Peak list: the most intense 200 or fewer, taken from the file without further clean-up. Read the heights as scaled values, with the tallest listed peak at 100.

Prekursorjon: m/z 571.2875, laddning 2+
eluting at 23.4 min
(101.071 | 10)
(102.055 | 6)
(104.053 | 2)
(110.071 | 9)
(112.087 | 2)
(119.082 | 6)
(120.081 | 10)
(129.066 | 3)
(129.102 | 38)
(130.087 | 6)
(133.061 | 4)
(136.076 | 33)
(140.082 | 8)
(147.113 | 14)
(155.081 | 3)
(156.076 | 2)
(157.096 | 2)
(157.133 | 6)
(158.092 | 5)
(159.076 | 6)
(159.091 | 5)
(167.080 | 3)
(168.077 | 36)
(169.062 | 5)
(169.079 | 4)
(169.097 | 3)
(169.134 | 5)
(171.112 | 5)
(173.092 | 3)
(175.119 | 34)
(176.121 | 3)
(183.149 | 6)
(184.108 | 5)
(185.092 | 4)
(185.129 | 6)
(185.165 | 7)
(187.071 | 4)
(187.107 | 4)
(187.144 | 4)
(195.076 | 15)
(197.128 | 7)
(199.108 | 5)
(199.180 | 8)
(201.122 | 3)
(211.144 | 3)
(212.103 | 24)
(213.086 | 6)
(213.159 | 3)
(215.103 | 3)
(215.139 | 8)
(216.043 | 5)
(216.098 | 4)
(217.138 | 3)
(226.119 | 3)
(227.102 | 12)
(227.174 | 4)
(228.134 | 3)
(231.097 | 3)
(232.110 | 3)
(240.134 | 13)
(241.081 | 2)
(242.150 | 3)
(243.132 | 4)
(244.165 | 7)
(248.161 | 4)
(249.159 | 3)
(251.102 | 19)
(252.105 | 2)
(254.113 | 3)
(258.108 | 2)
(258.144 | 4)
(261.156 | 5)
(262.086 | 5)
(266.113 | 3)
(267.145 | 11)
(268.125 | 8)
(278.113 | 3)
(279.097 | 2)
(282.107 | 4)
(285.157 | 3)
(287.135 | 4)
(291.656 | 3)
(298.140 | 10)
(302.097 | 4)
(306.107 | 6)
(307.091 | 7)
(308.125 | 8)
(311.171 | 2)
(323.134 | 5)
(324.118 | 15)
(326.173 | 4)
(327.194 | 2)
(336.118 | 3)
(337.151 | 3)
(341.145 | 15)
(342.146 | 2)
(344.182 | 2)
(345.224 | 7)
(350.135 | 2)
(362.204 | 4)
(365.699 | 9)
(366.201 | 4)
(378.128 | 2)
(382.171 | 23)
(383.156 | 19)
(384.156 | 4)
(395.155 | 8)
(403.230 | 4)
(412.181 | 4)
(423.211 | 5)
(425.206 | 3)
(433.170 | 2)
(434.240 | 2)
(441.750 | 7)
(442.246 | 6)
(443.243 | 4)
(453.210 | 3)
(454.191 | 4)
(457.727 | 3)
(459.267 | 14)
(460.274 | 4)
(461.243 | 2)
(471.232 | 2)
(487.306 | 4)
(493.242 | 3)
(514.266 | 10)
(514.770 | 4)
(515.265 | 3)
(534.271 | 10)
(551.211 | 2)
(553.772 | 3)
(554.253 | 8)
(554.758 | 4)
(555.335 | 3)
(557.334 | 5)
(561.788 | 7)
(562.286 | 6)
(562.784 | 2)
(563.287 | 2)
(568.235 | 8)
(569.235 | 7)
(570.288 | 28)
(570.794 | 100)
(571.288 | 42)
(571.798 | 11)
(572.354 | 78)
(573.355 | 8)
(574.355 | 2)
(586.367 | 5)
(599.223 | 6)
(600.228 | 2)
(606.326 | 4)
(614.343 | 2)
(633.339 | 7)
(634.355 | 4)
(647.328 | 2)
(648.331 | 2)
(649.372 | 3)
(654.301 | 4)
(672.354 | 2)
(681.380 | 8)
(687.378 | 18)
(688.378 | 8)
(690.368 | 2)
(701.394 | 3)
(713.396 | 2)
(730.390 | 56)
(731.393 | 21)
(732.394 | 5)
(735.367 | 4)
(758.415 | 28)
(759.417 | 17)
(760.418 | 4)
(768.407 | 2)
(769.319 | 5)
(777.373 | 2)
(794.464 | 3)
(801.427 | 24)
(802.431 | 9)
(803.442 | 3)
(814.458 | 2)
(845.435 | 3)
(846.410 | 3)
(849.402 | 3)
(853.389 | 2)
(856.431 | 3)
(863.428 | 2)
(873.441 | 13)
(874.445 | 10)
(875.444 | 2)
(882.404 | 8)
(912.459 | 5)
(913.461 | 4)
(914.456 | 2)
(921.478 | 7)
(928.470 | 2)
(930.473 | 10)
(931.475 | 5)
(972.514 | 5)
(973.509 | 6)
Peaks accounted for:
E immonium: 102.06
M immonium: 104.05
R-NH3 immonium: 112.09
y1-NH3+: 158.09
y1+: 175.12
y1+ iso1: 176.12
a2+: 184.11
b2-NH3+: 195.08
b2+: 212.10
internal-PEA: 298.14
b3-H2O+: 323.13
b3-NH3+: 324.12
b3+: 341.15
b3+ iso1: 342.15
y6++: 365.70
y6++ iso1: 366.20
b4-NH3+: 395.16
y3+: 403.23
b4+: 412.18
y9++: 514.27
y9++ iso1: 514.77
y4+: 534.27
p++: 571.29
y5+: 633.34
y6+: 730.39
y6+ iso1: 731.39
y6+ iso2: 732.39
y7+: 801.43
y7+ iso1: 802.43
y8-H2O+: 912.46
y8-H2O+ iso1: 913.46
y8+: 930.47
y8+ iso1: 931.48
Plausible peptides:
- NPEAPVMLDR [near certain, 99%]
Theoretical neutral mass: 1140.5597 Da; Mass error: +0.6 ppm; Explained intensity: 25%; Bond coverage: 8 of 9; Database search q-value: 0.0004; Neutral mass: 1140.560 Da; Order taken from the database: L8-D9
Looks chimeric with: DYQELMNTK, charge 2, m/z 571.26; its peaks: y1+ 147.11, y2+ 248.16, b2+ 279.10, y3+ 362.20, y4+ 493.24, y5+ 606.33, y6+ 735.37, y7+ 863.43

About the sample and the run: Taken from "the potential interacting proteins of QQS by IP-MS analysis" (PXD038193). Biological source: Arabidopsis thaliana. Experimental condition: material: anthers; time: flower stage 12-15; genotype: QQS overexpression (35S:QQS-Flag); extract: anti-FLAG immunoprecipitation. The protease here was trypsin. Acquisition details: instrument LTQ, fragmentation HCD.